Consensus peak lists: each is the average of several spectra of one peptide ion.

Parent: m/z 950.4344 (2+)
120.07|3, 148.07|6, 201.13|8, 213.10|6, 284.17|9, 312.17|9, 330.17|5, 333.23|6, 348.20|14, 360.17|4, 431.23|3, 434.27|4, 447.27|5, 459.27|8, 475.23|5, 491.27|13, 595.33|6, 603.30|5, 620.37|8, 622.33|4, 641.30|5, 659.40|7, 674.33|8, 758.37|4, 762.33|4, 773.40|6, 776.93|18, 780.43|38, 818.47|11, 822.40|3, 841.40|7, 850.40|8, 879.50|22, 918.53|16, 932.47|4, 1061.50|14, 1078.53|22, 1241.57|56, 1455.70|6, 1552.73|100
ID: SLM(ox)PDVYQAVC(cam)EGTWK
Match probability: 0.99
Monoisotopic mass: 1898.8543 Da; Bond coverage: 11 of 15; Protein: Long-chain fatty acid transport protein 5 (Slc27a5, Q9ES38); Location: 674-689; Order not shown by the fragments: S1-L2, D5-V6, Q8-A9, W15-K16
Peak annotations:
mz,ion
333.23,y2
434.27,y3
491.27,y4
620.37,y5
780.43,y6
879.50,y7
1078.53,y9
1241.57,y10
1455.70,y12
1552.73,y13
776.93,y13++
850.40,y14++
201.13,b2
348.20,b3
659.40,b6
822.40,b7
603.30,y5-NH3
762.33,y6-H2O
1061.50,y9-NH3
841.40,y14-H2O++
330.17,b3-H2O
641.30,b6-H2O

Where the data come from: Origin (species): Rattus norvegicus. Precursor fragmentation: CID. Fragment masses are of low resolution, good to about 0.5 m/z.